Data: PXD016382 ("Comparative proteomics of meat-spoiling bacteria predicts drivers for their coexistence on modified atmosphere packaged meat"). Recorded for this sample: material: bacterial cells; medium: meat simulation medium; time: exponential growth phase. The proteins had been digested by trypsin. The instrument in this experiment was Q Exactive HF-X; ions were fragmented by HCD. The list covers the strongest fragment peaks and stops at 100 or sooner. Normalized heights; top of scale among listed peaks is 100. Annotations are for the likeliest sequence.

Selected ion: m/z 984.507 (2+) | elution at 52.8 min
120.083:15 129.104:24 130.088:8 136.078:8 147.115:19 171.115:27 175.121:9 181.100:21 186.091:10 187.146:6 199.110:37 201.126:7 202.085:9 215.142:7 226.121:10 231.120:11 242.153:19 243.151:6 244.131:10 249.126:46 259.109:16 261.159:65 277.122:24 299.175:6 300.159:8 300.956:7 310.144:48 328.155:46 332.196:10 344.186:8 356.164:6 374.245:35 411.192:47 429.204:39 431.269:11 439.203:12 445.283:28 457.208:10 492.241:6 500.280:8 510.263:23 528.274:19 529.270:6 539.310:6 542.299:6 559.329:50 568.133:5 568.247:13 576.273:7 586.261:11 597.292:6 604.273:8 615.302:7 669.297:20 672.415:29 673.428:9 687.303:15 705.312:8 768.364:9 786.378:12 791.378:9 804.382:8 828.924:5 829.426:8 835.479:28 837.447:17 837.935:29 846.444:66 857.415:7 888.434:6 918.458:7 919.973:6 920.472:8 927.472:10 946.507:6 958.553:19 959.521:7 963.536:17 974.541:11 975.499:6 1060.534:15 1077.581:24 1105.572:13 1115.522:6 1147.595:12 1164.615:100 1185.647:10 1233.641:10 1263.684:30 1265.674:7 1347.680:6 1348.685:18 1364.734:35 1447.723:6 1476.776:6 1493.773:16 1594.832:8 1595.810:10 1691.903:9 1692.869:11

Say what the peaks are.
  120.083 immonium F
  129.104 y1-H2O
  130.088 y1-NH3
  136.078 immonium Y
  147.115 y1
  171.115 int. PT-CO
  181.100 int. PT-H2O
  186.091 int. NA
  199.110 int. PT
  201.126 int. TV
  202.085 int. SN
  244.131 y2-NH3
  249.126 a2
  259.109 b2-H2O
  261.159 y2
  277.122 b2
  299.175 int. LNA
  310.144 int. PTE-H2O
  328.155 int. PTE
  356.164 b3-H2O
  374.245 y3
  429.204 int. PTET
  445.283 y4
  528.274 int. PTETV
  542.299 y5-NH3
  559.329 y5
  576.273 a5
  586.261 b5-H2O
  604.273 b5
  672.415 y6
  687.303 b6-H2O
  705.312 b6
  786.378 b7-H2O
  804.382 b7
  835.479 y7
  837.447 y15-H2O 2+
  837.935 y15-NH3 2+
  846.444 y15 2+
  919.973 y16 2+
  920.472 y16 2+ iso1
  946.507 y8-NH3
  963.536 y8
  975.499 precursor-H2O 2+
  1077.581 y9
  1115.522 b10-H2O
  1147.595 y10-NH3
  1164.615 y10
  1263.684 y11
  1364.734 y12
  1493.773 y13
  1594.832 y14

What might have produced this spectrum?
EFPTETVSNQYLNALNK
ID confidence: 0.99

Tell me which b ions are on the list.
b2, b5, b6 and b7.

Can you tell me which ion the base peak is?
The peak at m/z 1164.615 comes from y10, that is, the last 10 residues (SNQYLNALNK), charge 1+.

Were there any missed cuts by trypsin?
Missed sites: 0.

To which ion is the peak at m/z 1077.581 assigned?
m/z 1077.581 is identified as y9, representing the last 9 residues (NQYLNALNK), charge 1+.